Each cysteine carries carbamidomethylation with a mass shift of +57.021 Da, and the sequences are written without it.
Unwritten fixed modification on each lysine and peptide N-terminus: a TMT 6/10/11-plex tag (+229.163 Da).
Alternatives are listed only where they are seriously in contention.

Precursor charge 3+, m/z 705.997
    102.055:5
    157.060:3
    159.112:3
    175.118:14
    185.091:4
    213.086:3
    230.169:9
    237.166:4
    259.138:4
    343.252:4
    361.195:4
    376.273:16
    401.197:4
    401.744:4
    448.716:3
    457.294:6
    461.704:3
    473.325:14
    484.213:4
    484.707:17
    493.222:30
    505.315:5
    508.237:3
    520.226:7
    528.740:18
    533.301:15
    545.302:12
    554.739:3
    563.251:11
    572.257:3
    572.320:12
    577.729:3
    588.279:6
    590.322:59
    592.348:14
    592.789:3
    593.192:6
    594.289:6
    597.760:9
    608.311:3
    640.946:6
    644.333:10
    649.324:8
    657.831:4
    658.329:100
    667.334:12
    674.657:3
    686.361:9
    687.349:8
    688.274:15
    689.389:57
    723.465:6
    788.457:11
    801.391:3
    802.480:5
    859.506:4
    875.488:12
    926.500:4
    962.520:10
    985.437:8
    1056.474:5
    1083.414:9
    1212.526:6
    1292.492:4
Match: LNDNDS(ph)DASSVVGGTVTR [very strong]
Mods: phosphorylation on S6
Calculated monoisotopic mass: 2114.9684 Da
Explained intensity: 37%
Source protein: Lamin A (lmna, B3DKC5)
Measured neutral mass: 2114.969 Da
Fragment matches:
175.118	y1
230.169	cleaved tag
259.138	y2-NH3
343.252	b1
457.294	b2
533.301	y5
572.320	b3
590.322	y6
686.361	b4
689.389	y7
788.457	y8
801.391	b5
875.488	y9
962.520	y10
985.437	b7-H3PO4
1056.474	b8-H3PO4
1083.414	b7

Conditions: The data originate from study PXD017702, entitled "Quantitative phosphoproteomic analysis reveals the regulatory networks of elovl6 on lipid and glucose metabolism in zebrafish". Species: Danio rerio. The sample: material: liver; extract: IMAC phosphopeptide enrichment; tmt mix: wild type and elovl6 knockout livers. Proteolysis was carried out with trypsin. Measured on Q Exactive Plus (HCD).